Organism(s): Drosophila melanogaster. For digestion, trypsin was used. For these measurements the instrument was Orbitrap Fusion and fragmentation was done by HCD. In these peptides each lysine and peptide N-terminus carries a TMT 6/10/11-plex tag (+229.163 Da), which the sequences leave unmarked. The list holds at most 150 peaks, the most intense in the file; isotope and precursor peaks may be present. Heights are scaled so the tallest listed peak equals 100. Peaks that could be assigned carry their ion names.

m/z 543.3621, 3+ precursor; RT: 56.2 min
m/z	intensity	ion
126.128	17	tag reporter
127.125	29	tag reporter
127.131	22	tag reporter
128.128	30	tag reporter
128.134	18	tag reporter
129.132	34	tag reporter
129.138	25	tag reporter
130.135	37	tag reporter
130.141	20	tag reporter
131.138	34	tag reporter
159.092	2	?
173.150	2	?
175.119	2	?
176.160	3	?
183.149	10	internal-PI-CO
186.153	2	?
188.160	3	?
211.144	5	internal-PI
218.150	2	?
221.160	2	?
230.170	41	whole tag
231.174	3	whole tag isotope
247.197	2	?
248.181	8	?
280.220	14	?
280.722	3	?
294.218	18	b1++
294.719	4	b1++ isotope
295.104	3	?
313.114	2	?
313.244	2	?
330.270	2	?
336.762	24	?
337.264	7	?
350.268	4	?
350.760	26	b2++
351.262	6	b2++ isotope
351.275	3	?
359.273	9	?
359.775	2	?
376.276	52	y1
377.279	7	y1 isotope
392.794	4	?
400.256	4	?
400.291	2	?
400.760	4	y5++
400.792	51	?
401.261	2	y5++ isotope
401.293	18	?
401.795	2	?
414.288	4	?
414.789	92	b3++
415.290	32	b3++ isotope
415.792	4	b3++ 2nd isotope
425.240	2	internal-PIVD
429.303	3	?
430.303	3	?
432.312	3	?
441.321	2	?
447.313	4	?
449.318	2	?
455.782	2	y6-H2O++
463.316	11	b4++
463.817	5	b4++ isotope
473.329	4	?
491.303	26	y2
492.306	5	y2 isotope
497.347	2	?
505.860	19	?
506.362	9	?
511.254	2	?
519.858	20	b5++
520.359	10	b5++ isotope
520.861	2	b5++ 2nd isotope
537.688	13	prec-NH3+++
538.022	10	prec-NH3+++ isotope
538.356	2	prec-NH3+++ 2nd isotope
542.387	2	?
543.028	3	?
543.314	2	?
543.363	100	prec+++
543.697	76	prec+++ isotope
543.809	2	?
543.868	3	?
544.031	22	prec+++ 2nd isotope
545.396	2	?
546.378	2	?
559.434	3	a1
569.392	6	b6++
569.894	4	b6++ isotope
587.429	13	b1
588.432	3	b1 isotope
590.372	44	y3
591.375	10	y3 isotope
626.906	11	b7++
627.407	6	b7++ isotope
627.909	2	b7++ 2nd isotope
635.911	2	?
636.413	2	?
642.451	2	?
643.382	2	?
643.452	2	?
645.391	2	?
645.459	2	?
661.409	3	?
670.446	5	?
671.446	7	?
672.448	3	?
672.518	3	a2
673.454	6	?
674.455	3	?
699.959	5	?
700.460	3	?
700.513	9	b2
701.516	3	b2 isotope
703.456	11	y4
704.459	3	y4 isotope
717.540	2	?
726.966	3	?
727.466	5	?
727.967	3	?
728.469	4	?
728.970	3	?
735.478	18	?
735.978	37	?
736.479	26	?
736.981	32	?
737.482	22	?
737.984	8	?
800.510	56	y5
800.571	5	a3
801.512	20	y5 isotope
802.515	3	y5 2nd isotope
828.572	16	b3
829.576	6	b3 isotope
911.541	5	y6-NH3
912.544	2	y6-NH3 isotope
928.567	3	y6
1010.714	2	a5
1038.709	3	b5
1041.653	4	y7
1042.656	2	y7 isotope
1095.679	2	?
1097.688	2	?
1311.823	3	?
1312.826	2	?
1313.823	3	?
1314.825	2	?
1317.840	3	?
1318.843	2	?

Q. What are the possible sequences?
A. KLQPIVDK (confidence 99%)

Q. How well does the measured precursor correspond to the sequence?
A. The error is +0.2 ppm relative to the theoretical m/z of 543.3620.

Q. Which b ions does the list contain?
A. b1, b2, b3, b4, b5, b6 and b7.